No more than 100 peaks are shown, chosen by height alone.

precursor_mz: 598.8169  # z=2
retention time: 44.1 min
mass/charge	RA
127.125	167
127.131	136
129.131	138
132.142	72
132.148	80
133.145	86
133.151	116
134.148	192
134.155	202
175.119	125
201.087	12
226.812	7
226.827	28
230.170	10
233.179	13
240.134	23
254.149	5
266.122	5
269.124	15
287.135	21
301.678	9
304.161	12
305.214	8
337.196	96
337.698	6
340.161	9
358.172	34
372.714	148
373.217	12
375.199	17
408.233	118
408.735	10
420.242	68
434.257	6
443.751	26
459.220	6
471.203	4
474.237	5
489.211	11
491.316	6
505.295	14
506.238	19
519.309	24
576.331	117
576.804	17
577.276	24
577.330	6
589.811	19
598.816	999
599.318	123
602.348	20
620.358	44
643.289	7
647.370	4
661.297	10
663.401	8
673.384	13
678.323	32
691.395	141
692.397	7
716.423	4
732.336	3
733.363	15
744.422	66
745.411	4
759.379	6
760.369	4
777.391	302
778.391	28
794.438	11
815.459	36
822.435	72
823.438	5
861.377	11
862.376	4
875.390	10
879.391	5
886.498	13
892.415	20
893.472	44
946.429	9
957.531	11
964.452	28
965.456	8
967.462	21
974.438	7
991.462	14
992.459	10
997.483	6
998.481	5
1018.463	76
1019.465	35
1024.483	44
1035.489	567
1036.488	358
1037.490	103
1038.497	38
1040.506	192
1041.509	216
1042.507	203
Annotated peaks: 175.119 y1 | 304.161 y2 | 375.199 y3 | 506.238 y4 | 577.276 y5 | 678.323 y6 | 777.391 y7 | 420.242 b1 | 519.309 b2 | 620.358 b3 | 691.395 b4 | 822.435 b5 | 893.472 b6 | 287.135 y2-NH3 | 358.172 y3-NH3 | 489.211 y4-NH3 | 661.297 y6-NH3 | 759.379 y7-H2O | 760.369 y7-NH3 | 602.348 b3-H2O | 673.384 b4-H2O | 491.316 a2 | 663.401 a4 | 794.438 a5 | 589.811 p-H2O²⁺ | 598.816 p²⁺ | 305.214 intact tag | 127.125 reporter | 127.131 reporter | 129.131 reporter | 132.142 reporter | 132.148 reporter | 133.145 reporter | 133.151 reporter | 134.148 reporter | 134.155 reporter | 599.318 p²⁺ 13C | 692.397 b4 13C | 778.391 y7 13C | 823.438 b5 13C
Top candidate: (+304.21)-DVTAMAER [secure, 99%]
Mods: a TMTpro tag on the N-terminus
Molecular formula: C43[13C]7H86N12[15N]2O17S
Theoretical neutral mass: 1195.6192 Da
Bond coverage: 7 of 7
Protein: RNA polymerase sigma factor SigA (rpoD, Q6MR57)
Order not shown by the fragments: none

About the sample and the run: Taxonomy: Bdellovibrio bacteriovorus HD100. Experimental condition: strain: HD100 and K-12 MG1655; material: cell pellet; genotype: wild type; medium: Ca/HEPES buffer. Cleavage enzyme: trypsin. The instrument used was Orbitrap Fusion Lumos.